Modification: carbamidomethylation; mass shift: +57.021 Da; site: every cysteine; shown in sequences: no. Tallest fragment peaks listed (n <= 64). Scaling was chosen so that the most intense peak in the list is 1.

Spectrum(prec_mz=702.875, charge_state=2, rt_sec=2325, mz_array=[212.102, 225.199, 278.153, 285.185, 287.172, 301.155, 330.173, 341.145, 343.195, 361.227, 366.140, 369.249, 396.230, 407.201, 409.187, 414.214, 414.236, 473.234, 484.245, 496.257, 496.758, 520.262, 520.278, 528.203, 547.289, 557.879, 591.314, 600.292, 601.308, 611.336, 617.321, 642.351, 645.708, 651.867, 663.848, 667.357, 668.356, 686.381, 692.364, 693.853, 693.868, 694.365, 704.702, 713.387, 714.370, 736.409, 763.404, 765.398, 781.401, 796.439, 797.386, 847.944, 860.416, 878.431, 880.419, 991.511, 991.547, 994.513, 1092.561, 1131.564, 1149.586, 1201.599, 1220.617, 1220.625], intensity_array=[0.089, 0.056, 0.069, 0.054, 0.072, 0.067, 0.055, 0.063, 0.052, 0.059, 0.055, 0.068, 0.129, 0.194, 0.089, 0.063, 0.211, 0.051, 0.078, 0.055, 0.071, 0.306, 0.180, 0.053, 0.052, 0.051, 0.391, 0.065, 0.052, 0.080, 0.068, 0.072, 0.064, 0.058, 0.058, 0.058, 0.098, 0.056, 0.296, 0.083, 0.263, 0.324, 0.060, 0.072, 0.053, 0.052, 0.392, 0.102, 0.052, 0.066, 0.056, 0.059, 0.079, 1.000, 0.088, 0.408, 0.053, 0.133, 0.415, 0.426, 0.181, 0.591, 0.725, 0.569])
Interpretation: AIAGTLDATALEMK [very strong]
PTMs: none; Chemical formula: C60H105N15O21S; Monoisotopic mass: 1403.7330 Da; Explained intensity: 60%; Backbone bonds with an ion: 12 of 13; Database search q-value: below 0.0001; Source protein: N-carbamoyl-L-amino acid hydrolase (CCNA_02686, A0A0H3CAG9); Location: 143-156; Species: Caulobacter vibrioides
Assignments: {"278.153": "y2", "343.195": "int. IAGT", "396.230": "b5-H2O", "407.201": "y3", "414.236": "b5", "496.257": "y9²⁺", "520.278": "y4", "591.314": "y5", "642.351": "b7", "667.357": "y13²⁺", "692.364": "y6", "693.868": "precursor-H2O²⁺", "694.365": "precursor-NH3²⁺", "713.387": "b8", "763.404": "y7", "860.416": "y8-H2O", "878.431": "y8", "991.511": "y9", "1092.561": "y10", "1131.564": "y11-H2O", "1149.586": "y11", "1220.617": "y12"}

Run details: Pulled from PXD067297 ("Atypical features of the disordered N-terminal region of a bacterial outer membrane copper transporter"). The origin of the sample is Caulobacter vibrioides NA1000. Proteolysis: trypsin. Acquired on timsTOF Pro.